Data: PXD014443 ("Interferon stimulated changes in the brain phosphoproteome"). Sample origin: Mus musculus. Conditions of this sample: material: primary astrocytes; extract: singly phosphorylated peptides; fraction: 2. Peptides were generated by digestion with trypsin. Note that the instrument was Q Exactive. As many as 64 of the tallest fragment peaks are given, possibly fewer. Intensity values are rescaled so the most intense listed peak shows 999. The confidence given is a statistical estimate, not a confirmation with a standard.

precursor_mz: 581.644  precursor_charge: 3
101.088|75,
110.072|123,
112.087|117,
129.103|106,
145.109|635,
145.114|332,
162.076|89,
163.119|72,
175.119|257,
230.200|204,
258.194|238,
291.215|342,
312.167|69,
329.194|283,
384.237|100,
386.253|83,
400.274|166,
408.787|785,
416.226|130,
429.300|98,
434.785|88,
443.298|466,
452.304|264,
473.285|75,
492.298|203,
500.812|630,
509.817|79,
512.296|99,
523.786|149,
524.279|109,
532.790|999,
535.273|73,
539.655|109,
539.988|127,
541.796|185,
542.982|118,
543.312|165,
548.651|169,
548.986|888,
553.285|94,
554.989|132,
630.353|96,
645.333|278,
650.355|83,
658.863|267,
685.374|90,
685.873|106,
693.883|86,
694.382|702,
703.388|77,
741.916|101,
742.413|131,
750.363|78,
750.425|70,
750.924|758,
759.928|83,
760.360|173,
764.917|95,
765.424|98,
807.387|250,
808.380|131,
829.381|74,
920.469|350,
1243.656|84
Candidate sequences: {"[iTRAQ4plex]-LAGSGDDS[Phospho]PK[iTRAQ4plex]RK[iTRAQ4plex]": 0.99}
Molecular formula: C62[13C]9H124N20[15N]3O25P | Theoretical neutral mass: 1741.9089 Da | Bond coverage: 7 of 11 | Source protein: Phostensin (Ppp1r18, Q8BQ30) | Species: Mus musculus | Observed mass: 1741.910 Da
What each peak is:
| m/z | ion |
|---|---|
| 291.22 | y1 |
| 408.79 | y4++ |
| 258.19 | b1 |
| 386.25 | b3 |
| 473.29 | b4 |
| 645.33 | b6 |
| 760.36 | b7 |
| 400.27 | y4-NH3++ |
| 443.30 | y5-H3PO4++ |
| 500.81 | y6-H3PO4++ |
| 630.35 | y9-H3PO4++ |
| 658.86 | y10-H3PO4++ |
| 694.38 | y11-H3PO4++ |
| 512.30 | b5-H2O |
| 829.38 | b8-H3PO4 |
| 230.20 | a1 |
| 548.99 | precursor-H3PO4+++ |
| 112.09 | imm. R-NH3 |
| 145.11 | intact tag |